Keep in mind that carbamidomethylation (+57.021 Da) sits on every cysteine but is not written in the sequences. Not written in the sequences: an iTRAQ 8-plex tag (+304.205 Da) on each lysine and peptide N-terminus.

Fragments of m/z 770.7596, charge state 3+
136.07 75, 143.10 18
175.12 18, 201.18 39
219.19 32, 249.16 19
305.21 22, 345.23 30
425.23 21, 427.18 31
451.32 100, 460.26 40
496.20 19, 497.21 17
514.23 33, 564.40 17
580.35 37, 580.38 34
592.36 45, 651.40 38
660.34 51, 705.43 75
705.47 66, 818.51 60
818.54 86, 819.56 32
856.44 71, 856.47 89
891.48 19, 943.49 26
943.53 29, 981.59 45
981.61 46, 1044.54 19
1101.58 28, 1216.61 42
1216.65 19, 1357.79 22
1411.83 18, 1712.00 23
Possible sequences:
1. SSLLLYIDGTSPVAEDIGR (prob. 0.99)
Mods: only the fixed ones; Error: +6.4 ppm; Backbone bonds with an ion: 10 of 18; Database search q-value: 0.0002; From protein: mitochondrial processing peptidase (Ahy_A07g035393, A0A445CDV5); Protein positions: 447-465; Residues the ladder does not order: S1-L3, I7-G9, P12-V13, A14-E15, I17-G18
Labelled peaks:
b5 818.54
Y immonium 136.07
y8 856.44
y6 660.34
b6 981.59
b3 592.36
y4 460.26
y3 345.23
y9 943.49
cleaved tag 305.21
y10 1044.54
y1 175.12

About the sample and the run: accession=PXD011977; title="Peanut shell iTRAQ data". Species: Arachis hypogaea. Recorded for this sample: run type: fraction series; material: shell; extract: high-pH reversed-phase peptide fraction; itraq channels: mixed treatment conditions. Digestion protease: trypsin. MS instrument: TripleTOF 5600.